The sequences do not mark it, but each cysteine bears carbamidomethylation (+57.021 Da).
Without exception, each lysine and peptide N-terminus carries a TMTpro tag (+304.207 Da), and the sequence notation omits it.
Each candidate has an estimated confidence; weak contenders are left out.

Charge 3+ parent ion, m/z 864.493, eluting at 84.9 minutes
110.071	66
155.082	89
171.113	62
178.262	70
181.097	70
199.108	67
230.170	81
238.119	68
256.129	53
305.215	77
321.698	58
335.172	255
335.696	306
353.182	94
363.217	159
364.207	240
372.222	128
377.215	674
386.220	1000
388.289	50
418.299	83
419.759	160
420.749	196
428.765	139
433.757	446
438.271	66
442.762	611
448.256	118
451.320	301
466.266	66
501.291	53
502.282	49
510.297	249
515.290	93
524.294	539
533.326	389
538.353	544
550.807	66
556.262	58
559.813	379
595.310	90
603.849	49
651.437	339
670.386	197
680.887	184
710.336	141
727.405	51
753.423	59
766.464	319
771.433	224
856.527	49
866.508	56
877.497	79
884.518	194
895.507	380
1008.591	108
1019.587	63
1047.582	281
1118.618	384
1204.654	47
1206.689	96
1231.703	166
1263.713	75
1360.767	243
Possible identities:
1. LDHTLYALPGPTIEDLSK, very strong, 99%
Calculated mass: 2590.4503 Da
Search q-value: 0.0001
Measured neutral mass: 2590.457 Da
Order taken from the database: P11-T12
Peak assignments:
110.071	66 Imm-H
155.082	89 int PG
171.113	62 int PT-CO
178.262	70 ?
181.097	70 int PT-H2O
199.108	67 int PT
230.170	81 ?
238.119	68 int GPT-H2O
256.129	53 int GPT
305.215	77 cleaved tag
321.698	58 ?
335.172	255 ?
335.696	306 b(3)++
353.182	94 int PGPT
363.217	159 ?
364.207	240 ?
372.222	128 ?
377.215	674 b(4)-H2O++
386.220	1000 b(4)++
388.289	50 ?
418.299	83 b(1)+
419.759	160 ?
420.749	196 ?
428.765	139 ?
433.757	446 b(5)-H2O++
438.271	66 ?
442.762	611 b(5)++
448.256	118 y(5)++
451.320	301 y(1)+
466.266	66 int PGPTI
501.291	53 ?
502.282	49 ?
510.297	249 ?
515.290	93 b(6)-H2O++
524.294	539 b(6)++
533.326	389 b(2)+
538.353	544 y(2)+
550.807	66 b(7)-H2O++
556.262	58 int PTIED
559.813	379 b(7)++
595.310	90 int PGPTIE
603.849	49 y(8)++
651.437	339 y(3)+
670.386	197 b(3)+
680.887	184 y(10)++
710.336	141 ?
727.405	51 ?
753.423	59 b(4)-H2O+
766.464	319 y(4)+
771.433	224 b(4)+
856.527	49 a(5)+
866.508	56 b(5)-H2O+
877.497	79 y(5)-H2O+
884.518	194 b(5)+
895.507	380 y(5)+
1008.591	108 y(6)+
1019.587	63 a(6)+
1047.582	281 b(6)+
1118.618	384 b(7)+
1204.654	47 ?
1206.689	96 y(8)+
1231.703	166 b(8)+
1263.713	75 y(9)+
1360.767	243 y(10)+

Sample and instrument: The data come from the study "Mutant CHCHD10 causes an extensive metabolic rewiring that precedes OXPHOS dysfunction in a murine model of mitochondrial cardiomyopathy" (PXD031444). Organism: Mus musculus. The study asks how mutant CHCHD10 drives metabolic rewiring and the mitochondrial integrated stress response in the heart before bioenergetic failure. Heart tissue from CHCHD10 knock-in mutant mice and wild-type controls was profiled by proteomics. Conditions of this sample: material: heart. The proteins were cleaved with trypsin. MS/MS on Orbitrap Fusion Lumos, fragmentation by HCD.